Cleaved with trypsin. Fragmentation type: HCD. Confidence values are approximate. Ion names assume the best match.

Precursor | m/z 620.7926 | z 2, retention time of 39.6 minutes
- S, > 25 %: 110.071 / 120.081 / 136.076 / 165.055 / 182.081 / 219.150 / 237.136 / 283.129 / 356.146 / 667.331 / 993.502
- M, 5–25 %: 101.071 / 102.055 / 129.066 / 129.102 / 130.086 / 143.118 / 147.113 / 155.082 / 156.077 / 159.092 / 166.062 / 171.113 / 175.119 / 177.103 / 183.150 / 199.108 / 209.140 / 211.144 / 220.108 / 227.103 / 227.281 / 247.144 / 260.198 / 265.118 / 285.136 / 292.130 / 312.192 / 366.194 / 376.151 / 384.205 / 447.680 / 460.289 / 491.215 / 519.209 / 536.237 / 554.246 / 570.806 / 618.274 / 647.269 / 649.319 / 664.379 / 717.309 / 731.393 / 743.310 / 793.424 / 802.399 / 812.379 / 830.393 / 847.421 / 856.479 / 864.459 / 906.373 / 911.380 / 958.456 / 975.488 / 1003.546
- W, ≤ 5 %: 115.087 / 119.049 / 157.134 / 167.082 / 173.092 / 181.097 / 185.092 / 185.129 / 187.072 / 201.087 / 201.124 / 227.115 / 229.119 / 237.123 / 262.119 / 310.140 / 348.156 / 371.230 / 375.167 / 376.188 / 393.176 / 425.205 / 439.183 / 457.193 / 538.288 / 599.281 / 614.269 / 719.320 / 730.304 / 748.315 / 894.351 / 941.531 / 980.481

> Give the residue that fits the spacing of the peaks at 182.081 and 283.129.
The residue matching the gap of 101.048 is threonine (T), residue mass 101.048.

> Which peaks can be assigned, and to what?
182.081 y1+, 283.129 y2+, 211.144 b2+, 312.192 b3+, 538.288 b5+, 667.331 b6+, 830.393 b7+, 958.456 b8+, 265.118 y2-H2O+, 393.176 y3-H2O+, 911.380 y7-H2O+, 649.319 b6-H2O+, 812.379 b7-H2O+, 183.150 a2+, 802.399 a7+, 356.146 PEE internal, 425.205 PTPE internal, 457.193 TPEE internal, 519.209 PEEY internal, 554.246 PTPEE internal, 647.269 PEEYQ internal, 717.309 PTPEEY internal, 748.315 PEEYQT internal, 101.071 immonium Q, 102.055 immonium E, 136.076 immonium Y

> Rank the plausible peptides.
  LPTPEEYQTY | 0.99

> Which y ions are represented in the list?
y1 and y2.